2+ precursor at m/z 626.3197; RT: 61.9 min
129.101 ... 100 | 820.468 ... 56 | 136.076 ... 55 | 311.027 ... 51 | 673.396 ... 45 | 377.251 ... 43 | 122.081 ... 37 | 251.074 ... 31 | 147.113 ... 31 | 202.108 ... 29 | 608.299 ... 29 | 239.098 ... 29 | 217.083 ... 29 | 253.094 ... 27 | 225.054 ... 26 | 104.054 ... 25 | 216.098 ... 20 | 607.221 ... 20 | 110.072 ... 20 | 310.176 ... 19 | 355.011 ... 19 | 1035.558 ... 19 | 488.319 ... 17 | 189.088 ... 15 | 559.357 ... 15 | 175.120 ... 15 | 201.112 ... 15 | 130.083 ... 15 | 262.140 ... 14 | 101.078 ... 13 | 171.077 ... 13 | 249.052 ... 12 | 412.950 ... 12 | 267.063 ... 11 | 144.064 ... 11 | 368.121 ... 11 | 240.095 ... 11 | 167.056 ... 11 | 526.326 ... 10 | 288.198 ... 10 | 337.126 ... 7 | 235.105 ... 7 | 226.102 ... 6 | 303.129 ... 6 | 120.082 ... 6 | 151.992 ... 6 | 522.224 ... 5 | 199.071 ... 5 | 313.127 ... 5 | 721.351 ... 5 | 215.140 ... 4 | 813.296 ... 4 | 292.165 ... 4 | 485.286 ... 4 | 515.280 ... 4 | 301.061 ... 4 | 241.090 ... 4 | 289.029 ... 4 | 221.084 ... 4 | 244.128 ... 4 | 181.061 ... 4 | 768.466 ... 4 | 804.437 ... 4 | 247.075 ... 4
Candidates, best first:
  TDSQFNATVLR 0.99
PTMs: none
Elemental formula: C53H86N16O19
Calculated monoisotopic mass: 1250.6255 Da
Bond coverage: 7 of 10
From protein: Large ribosomal subunit protein uL15/eL18 domain-containing protein (GSPATT00033257001, A0BXY7)
Location: 255-265
Taxon: Paramecium tetraurelia
Precursor neutral mass: 1250.625 Da
Order not fixed by the main ion series: T1-D2, S3-Q4, T8-V9
Matched peaks: Imm-F (120.082) | y1+ (175.120) | a2+ (189.088) | b2-H2O+ (199.071) | b2+ (217.083) | y2+ (288.198) | y4+ (488.319) | y5+ (559.357) | y6+ (673.396) | y7+ (820.468) | y9+ (1035.558)

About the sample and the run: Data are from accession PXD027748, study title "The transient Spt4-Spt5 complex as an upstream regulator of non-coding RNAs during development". The sample material stems from Paramecium tetraurelia. Anti-FLAG M2 agarose immunoprecipitation from whole-cell lysates, glycine or 3xFLAG peptide elution; TCEP reduction, MMTS blocking, trypsin digestion; nanoACQUITY RP-18 nano-LC, 160 min ACN gradient, Q Exactive data-dependent MS/MS. Experimental condition: material: whole-cell extract; time: beginning of sexual cycle (meiosis); medium: WGP medium, then starved; extract: anti-FLAG immunoprecipitate. Protease for the digest: trypsin. Instrument of acquisition: Q Exactive.